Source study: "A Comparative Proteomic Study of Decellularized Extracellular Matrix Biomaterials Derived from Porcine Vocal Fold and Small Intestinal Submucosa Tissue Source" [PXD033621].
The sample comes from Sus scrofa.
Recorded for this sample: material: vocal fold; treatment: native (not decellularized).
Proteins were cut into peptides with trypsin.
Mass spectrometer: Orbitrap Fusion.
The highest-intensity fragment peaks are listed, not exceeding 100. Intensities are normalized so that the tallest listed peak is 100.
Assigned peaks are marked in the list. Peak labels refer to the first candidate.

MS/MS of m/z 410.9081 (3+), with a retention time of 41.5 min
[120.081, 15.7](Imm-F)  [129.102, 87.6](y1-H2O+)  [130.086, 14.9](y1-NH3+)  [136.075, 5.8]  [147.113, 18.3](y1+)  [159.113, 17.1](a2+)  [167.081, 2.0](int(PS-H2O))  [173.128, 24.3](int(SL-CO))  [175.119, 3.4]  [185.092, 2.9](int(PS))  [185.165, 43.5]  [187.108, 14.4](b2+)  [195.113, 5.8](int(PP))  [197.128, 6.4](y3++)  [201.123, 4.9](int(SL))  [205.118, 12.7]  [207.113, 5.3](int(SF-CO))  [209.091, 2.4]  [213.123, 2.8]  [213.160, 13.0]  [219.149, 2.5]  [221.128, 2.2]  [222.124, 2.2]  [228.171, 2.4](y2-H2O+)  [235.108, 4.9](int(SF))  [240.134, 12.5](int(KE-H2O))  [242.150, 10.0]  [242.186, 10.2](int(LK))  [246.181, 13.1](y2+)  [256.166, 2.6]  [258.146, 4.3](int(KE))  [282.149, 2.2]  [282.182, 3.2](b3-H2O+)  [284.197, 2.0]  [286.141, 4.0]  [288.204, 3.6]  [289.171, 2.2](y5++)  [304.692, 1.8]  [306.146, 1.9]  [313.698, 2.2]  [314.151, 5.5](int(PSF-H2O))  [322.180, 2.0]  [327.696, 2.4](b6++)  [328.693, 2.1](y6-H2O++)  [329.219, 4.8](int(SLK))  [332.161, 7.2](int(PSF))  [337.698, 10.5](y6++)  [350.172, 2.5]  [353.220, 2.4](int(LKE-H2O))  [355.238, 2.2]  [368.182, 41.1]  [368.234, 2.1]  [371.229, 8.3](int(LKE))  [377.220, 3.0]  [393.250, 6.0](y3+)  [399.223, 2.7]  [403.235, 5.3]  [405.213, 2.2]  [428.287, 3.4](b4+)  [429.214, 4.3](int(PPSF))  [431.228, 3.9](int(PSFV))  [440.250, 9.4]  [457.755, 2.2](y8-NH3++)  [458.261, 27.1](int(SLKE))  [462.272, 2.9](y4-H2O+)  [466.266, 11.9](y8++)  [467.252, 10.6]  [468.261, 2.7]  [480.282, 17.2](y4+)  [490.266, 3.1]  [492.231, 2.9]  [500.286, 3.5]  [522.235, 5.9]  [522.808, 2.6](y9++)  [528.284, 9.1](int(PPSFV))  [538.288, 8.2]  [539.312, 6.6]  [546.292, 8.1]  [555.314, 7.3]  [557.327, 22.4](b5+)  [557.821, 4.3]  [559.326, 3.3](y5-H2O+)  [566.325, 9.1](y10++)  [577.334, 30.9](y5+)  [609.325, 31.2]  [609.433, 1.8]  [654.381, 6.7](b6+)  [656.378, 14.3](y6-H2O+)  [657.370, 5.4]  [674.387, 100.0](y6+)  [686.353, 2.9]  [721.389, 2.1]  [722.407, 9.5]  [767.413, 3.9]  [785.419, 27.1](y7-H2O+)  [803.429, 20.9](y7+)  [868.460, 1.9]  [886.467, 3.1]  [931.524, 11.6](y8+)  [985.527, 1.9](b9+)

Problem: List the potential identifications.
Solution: VSLKEPPSFVK
Match probability: 0.99

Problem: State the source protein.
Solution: Titin (A0A480SN35), residues 509 to 519; number of other genes with the same peptide: 1.